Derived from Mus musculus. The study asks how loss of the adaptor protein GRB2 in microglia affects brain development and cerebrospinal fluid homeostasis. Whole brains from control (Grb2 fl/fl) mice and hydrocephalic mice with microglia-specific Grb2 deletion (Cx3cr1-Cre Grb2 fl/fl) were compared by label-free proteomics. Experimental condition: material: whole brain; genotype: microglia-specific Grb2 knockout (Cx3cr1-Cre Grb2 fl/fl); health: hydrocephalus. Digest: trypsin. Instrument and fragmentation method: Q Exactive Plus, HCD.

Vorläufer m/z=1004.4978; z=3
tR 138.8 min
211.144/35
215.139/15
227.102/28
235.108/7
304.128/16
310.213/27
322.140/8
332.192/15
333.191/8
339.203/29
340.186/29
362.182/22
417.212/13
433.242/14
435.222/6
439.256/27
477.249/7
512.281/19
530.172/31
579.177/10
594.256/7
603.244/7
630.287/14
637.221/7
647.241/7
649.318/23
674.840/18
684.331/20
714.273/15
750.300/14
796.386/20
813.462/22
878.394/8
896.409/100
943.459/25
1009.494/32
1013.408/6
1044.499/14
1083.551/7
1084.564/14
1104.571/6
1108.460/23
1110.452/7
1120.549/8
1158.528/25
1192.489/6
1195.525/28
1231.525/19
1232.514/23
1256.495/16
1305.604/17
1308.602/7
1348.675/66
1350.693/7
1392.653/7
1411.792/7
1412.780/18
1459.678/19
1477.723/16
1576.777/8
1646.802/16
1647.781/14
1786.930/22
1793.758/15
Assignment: YASIC[Trioxidation]QQNGIVPIVEPEILPDGDHDLK [85%] or something unlisted [15%]
Modified residues: trioxidation on C5
Monoisotopic mass: 3010.4594 Da
Mass error: +4.0 ppm
Share of listed intensity explained: 49%
Precursor neutral mass: 3010.472 Da
Fragment ions: [(211.144, "int PI"), (227.102, "int EP"), (235.108, "b2"), (304.128, "b3-18"), (310.213, "int IVP"), (322.140, "b3"), (340.186, "int PEI"), (417.212, "b4-18"), (435.222, "b4"), (439.256, "int PIVE"), (512.281, "y4"), (637.221, "int PDGDHD"), (674.840, "y12^2+"), (684.331, "y6"), (714.273, "b6"), (878.394, "y8-18"), (896.409, "y8"), (1009.494, "y9"), (1013.408, "b9"), (1104.571, "y10-18"), (1108.460, "b10-18"), (1348.675, "y12"), (1477.723, "y13"), (1576.777, "y14"), (1786.930, "y16")]